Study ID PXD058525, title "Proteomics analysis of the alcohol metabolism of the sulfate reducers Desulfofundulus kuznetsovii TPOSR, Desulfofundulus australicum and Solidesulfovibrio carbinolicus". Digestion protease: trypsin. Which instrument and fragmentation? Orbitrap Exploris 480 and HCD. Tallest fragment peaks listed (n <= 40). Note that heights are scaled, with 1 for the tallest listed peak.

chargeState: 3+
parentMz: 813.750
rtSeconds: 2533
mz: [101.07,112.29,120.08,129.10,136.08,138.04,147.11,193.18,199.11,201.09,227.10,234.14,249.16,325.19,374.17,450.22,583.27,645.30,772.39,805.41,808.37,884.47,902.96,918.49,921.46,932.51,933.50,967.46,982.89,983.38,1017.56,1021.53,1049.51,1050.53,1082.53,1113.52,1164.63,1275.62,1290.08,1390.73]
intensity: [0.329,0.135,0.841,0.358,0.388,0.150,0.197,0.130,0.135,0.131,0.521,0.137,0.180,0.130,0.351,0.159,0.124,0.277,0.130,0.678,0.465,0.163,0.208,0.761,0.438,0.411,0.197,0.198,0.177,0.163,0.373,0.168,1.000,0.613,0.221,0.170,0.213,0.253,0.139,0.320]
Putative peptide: MRLEDYLQPEFVIGNLASESK
Reliability: firm
Other possibilities: -
Mods: none | Calculated monoisotopic mass: 2438.2152 Da | Bond coverage: 11 of 20 | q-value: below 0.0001
Fragment matches:
m/z 101.07: immonium Q
m/z 120.08: immonium F
m/z 129.10: y1-18
m/z 136.08: immonium Y
m/z 147.11: y1
m/z 199.11: internal PE-28
m/z 227.10: internal PE
m/z 234.14: y2
m/z 374.17: internal PEF
m/z 450.22: y4
m/z 645.30: b5
m/z 805.41: y8
m/z 808.37: b6
m/z 918.49: y9
m/z 921.46: b7
m/z 1017.56: y10
m/z 1049.51: b8
m/z 1164.63: y11
m/z 1275.62: b10
m/z 1390.73: y13